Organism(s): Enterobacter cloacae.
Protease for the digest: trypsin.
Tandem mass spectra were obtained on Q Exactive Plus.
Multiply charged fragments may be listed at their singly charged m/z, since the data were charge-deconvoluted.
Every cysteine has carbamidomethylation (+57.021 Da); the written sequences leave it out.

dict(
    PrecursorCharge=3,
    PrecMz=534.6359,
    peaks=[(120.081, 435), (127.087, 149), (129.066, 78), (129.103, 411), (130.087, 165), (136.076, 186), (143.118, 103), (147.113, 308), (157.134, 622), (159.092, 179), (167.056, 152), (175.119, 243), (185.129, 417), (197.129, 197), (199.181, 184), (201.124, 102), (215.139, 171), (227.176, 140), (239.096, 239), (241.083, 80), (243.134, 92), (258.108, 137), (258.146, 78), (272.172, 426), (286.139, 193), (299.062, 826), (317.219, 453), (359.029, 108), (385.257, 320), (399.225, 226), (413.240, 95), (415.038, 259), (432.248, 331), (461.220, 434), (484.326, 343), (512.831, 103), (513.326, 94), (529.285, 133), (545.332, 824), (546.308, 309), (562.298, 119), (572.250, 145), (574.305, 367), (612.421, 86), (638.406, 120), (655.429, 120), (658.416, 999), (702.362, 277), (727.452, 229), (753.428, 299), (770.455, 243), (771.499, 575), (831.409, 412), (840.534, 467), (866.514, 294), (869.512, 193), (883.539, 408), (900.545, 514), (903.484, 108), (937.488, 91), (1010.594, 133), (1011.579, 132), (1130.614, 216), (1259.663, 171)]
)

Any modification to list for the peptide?
Yes. On the peptide: oxidation on M1.

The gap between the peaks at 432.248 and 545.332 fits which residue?
The interval measures 113.084 and matches leucine or isoleucine (L/I), residue mass 113.084.

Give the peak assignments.
129.103 y1-H2O, 130.087 y1-NH3, 147.113 y1, 286.139 IDG internal, 317.219 y3, 399.225 IIDG internal, 432.248 y4, 461.220 b4, 529.285 b9^2+, 545.332 y5, 546.308 a5, 574.305 b5, 658.416 y6, 702.362 b6, 771.499 y7, 831.409 b7, 900.545 y8, 1010.594 y9-H2O, 1011.579 y9-NH3

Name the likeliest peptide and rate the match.
M[Oxidation]KNALQELIIDGIK
Confidence: confident

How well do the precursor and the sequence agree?
m/z (calc) = 534.6359; error = 0.0 ppm.